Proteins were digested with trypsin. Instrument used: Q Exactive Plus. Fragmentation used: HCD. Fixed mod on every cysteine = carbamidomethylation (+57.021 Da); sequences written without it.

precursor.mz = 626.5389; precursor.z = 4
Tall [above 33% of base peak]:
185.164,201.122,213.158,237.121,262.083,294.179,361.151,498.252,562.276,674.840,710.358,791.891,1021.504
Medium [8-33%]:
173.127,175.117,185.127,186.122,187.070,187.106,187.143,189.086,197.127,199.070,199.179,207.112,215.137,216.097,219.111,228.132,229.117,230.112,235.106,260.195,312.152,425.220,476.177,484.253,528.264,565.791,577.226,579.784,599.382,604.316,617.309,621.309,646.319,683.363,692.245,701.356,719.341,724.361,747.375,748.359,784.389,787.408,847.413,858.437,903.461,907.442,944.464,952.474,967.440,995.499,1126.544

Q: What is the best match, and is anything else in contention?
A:
1. M[Oxidation]NVDTDTQYAFTRPVADHMFK [confident]

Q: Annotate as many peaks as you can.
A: b2 (262.083) | y2 (294.179) | b3 (361.151) | y3 (425.220) | b4 (476.177) | y13 3+ (528.264) | y4 (562.276) | b5 (577.226) | y11 2+ (674.840) | b6 (692.245) | y12-H2O 2+ (701.356) | y12 2+ (710.358) | y13 2+ (791.891) | y7 (847.413) | y8 (944.464)

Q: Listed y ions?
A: y2, y3, y4, y7, y8, y11, y12 and y13.